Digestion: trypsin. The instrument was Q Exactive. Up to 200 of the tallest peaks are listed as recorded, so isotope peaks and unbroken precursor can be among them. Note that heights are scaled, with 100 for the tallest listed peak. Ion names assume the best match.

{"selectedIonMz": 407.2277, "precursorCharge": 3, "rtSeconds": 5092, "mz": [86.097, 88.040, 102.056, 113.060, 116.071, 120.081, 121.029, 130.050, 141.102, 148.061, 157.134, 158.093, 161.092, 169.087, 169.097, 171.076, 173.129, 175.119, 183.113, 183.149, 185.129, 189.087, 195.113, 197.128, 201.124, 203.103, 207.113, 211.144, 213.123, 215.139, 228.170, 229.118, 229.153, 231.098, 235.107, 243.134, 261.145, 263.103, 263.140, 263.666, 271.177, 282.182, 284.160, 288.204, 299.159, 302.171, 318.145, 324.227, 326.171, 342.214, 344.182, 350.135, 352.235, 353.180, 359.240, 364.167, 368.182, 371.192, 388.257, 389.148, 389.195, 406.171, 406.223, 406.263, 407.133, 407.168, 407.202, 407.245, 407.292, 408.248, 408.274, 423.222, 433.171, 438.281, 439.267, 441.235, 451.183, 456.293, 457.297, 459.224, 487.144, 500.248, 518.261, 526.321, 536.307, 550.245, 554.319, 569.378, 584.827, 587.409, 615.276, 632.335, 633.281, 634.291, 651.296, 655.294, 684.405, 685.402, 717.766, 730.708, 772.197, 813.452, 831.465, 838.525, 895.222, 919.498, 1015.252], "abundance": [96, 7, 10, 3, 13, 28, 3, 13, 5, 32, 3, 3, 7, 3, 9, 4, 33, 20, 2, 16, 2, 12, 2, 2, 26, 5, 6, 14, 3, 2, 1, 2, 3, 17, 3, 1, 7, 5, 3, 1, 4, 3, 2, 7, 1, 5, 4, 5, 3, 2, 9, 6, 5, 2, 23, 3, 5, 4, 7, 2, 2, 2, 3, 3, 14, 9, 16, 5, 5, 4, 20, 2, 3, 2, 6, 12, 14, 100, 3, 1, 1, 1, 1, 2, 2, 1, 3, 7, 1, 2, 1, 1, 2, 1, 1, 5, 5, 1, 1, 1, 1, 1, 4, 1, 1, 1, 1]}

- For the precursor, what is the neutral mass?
  Using (m/z − 1.00728) × 3, the mass is 1218.661 Da.

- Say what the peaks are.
  y1 = 175.119, y2 = 288.204, y3 = 359.240, y4 = 456.293, y5 = 569.378, y6 = 684.405, b2 = 201.124, b3 = 302.171, b6 = 651.296, y1-NH3 = 158.093, y2-NH3 = 271.177, y3-NH3 = 342.214, y4-H2O = 438.281, y4-NH3 = 439.267, b2-H2O = 183.113, b3-H2O = 284.160, b4-H2O = 371.192, b5-H2O = 518.261, a2 = 173.129, PA-CO internal = 141.102, AL-CO internal = 157.134, TS-CO internal = 161.092, PA internal = 169.097, TS-H2O internal = 171.076, LP-CO internal = 183.149, AL internal = 185.129, TS internal = 189.087, SF-CO internal = 207.113, LP internal = 211.144, DL internal = 229.118, SF internal = 235.107, FD internal = 263.103, LPA internal = 282.182, DLP internal = 326.171, SFD internal = 350.135, TSFD internal = 451.183, L/I immonium = 86.097, D immonium = 88.040, F immonium = 120.081, y4 13C = 457.297

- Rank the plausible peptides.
  TVTSFDLPALR, very high

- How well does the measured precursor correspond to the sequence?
  The calculated m/z comes out at 407.2276, for an error of +0.4 ppm.

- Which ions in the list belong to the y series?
  y1, y2, y3, y4, y5 and y6.

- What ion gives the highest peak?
  The peak at m/z 456.293 comes from y4, that is, the last 4 residues (PALR), charge 1+.

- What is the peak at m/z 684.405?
  The peak at m/z 684.405 is the ion y6, which here means the last 6 residues (DLPALR), charge 1+.